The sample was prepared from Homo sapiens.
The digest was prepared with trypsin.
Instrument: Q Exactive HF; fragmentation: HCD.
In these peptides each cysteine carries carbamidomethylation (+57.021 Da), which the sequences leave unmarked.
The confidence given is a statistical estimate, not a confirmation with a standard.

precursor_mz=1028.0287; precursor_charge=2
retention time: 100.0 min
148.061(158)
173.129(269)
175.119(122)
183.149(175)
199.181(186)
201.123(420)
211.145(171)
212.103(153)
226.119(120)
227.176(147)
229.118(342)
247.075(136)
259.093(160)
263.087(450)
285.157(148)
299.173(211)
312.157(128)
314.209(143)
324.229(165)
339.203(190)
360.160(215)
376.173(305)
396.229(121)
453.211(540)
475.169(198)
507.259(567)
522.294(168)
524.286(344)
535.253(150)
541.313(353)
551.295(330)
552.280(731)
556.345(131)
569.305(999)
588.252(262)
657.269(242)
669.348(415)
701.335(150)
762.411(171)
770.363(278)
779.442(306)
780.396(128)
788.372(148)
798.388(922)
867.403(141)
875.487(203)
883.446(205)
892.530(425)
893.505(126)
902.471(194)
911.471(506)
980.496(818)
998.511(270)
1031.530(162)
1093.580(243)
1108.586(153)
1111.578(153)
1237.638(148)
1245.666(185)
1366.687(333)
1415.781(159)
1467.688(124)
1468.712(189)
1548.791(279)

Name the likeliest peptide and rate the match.
- QGLNGVPILSEEELSLLDE (firm, 99%)

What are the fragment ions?
* 148.061 = y1
* 263.087 = y2
* 376.173 = y3
* 299.173 = b3
* 569.305 = b6
* 779.442 = b8
* 892.530 = b9
* 1108.586 = b11
* 1237.638 = b12
* 1366.687 = b13
* 453.211 = b5-NH3
* 551.295 = b6-H2O
* 552.280 = b6-NH3
* 762.411 = b8-NH3
* 875.487 = b9-NH3
* 1548.791 = b15-H2O
* 541.313 = a6
* 285.157 = int. GLN
* 314.209 = int. ILS
* 324.229 = int. PIL
* 475.169 = int. SEEE
* 669.348 = int. PILSEE